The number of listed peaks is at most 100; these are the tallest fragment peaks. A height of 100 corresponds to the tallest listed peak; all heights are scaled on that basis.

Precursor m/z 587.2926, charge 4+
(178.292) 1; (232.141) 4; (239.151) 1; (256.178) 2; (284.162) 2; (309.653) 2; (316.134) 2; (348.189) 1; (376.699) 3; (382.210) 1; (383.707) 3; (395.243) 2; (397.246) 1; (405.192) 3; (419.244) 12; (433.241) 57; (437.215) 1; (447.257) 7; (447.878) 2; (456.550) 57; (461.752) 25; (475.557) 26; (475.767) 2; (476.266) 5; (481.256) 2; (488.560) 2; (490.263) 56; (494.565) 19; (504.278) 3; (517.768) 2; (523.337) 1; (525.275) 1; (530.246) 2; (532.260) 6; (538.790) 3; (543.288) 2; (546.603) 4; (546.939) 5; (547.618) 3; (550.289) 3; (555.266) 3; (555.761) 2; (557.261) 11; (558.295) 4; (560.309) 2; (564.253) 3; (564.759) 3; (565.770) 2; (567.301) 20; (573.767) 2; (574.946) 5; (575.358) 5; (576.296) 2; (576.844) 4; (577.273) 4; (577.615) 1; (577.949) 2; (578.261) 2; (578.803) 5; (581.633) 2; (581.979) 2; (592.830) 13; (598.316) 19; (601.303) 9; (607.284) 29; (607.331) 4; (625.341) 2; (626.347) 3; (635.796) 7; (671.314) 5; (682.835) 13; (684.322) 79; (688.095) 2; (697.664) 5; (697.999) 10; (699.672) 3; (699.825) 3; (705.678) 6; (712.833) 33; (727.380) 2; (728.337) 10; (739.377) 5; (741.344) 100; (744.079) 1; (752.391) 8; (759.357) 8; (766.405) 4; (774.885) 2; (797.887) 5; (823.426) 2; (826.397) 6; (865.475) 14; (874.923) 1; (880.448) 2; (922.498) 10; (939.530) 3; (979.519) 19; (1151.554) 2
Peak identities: {"y(2)": 232.141, "y(5)²⁺": 309.653, "y(10)²⁺": 530.246, "y(12)²⁺": 607.284, "y(12)³⁺": 405.192, "y(13)²⁺": 635.796, "y(14)²⁺": 684.322, "y(14)³⁺": 456.550, "y(15)²⁺": 712.833, "y(15)³⁺": 475.557, "y(16)²⁺": 741.344, "y(16)³⁺": 494.565, "y(17)²⁺": 797.887, "y(17)³⁺": 532.260, "y(18)²⁺": 826.397, "y(19)²⁺": 874.923, "y(23)³⁺": 697.664, "b(2)": 256.178, "b(6)": 598.316, "b(7)²⁺": 348.189, "b(8)": 752.391, "b(8)²⁺": 376.699, "b(9)": 865.475, "b(9)²⁺": 433.241, "b(10)": 922.498, "b(10)²⁺": 461.752, "b(11)": 979.519, "b(11)²⁺": 490.263, "b(12)²⁺": 538.790, "b(13)²⁺": 567.301, "b(23)³⁺": 705.678, "b(2)-NH3": 239.151, "b(11)-H2O²⁺": 481.256, "b(13)-H2O²⁺": 558.295, "int. PGLGG": 382.210, "y(23)³⁺ M+1": 697.999}
Plausible peptides:
1. VRPGGMPGLGGPGPGPGASEDRDGR [99%]
PTMs: none
Elemental formula: C96H156N34O33S
Bonds covered: 12 of 24
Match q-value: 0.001
Taxon: Mus musculus
Precursor neutral mass: 2345.141 Da

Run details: The sample derives from Mus musculus. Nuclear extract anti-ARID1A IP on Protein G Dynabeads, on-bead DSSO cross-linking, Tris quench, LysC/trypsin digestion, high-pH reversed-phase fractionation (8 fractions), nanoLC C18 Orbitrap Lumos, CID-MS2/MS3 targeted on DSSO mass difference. Experimental condition: strain: mouse embryonic stem cells; material: nuclear extract; treatment: DSSO cross-linking; extract: anti-ARID1A immunoprecipitation, high-pH reversed-phase fractionated. Digestion was done with trypsin. Note that the data were acquired on Orbitrap Fusion Lumos with CID fragmentation.